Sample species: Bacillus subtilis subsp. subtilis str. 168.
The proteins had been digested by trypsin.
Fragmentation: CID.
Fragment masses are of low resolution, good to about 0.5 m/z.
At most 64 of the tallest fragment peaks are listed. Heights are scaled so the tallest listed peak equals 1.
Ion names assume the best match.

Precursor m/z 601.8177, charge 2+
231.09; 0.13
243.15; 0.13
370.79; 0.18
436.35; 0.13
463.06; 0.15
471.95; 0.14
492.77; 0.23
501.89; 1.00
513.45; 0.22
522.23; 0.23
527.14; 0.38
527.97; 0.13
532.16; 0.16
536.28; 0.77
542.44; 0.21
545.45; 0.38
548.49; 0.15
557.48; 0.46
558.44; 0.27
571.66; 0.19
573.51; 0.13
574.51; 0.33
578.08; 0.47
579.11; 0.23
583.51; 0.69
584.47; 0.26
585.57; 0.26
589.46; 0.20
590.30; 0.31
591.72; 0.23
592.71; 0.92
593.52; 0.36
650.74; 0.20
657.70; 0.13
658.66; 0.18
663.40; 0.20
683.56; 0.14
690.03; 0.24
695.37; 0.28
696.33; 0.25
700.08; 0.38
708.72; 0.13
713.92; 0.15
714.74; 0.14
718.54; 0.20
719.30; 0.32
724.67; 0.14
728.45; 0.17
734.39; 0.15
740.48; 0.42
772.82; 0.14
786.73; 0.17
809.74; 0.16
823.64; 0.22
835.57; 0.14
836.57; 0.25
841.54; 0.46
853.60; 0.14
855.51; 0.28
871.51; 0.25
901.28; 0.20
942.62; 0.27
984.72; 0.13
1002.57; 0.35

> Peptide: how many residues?
Its length is 10 residues.

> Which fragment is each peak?
m/z 243.15: y2-H2O
m/z 370.79: y6++
m/z 501.89: y8++
m/z 536.28: b9++
m/z 592.71: parent-H2O++
m/z 728.45: b6
m/z 740.48: y6
m/z 841.54: b7
m/z 855.51: y7
m/z 942.62: b8
m/z 1002.57: y8

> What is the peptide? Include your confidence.
SLFDHKITEL
Est. probability: 0.99

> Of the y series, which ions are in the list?
y6, y7 and y8.

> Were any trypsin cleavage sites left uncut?
No cut occurred after K6, so the count is 1.

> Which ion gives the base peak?
m/z 501.89 corresponds to y8++, i.e. the last 8 residues (FDHKITEL), charge 2+.